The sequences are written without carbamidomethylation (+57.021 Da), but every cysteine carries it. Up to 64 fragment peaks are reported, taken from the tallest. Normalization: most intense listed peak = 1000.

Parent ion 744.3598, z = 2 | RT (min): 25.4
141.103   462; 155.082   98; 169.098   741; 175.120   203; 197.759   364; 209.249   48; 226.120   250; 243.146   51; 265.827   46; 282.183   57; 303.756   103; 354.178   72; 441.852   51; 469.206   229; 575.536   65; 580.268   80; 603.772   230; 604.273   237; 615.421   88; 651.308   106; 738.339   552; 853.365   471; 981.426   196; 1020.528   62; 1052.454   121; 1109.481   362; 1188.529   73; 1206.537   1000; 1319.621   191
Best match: APLPGAQDSASSGSSR (prob. 99%)
PTMs: none; Chemical formula: C59H98N20O25; Error: +2.6 ppm; Matched intensity: 87%; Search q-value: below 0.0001; Precursor neutral mass: 1486.705 Da; Residues whose order the peaks leave open: A1-P2, S11-S15
Matched peaks:
1206.537,y(13)
169.098,b(2)
738.339,y(8)
853.365,y(9)
141.103,a(2)
1109.481,y(12)
226.120,internal PGA
604.273,y(13)^2+ 13C
603.772,y(13)^2+
469.206,internal PGAQD
175.120,y(1)
981.426,y(10)
1319.621,y(14)
1052.454,y(11)
651.308,y(7)
155.082,internal PG
580.268,y(6)
1188.529,y(13)-H2O
354.178,internal PGAQ
282.183,b(3)

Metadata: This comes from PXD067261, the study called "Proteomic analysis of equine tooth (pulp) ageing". This sample is of Equus caballus origin. The sample: material: dental pulp of cheek tooth; extract: guanidine hydrochloride extract. The proteins underwent trypsin digestion. Run on Q Exactive HF.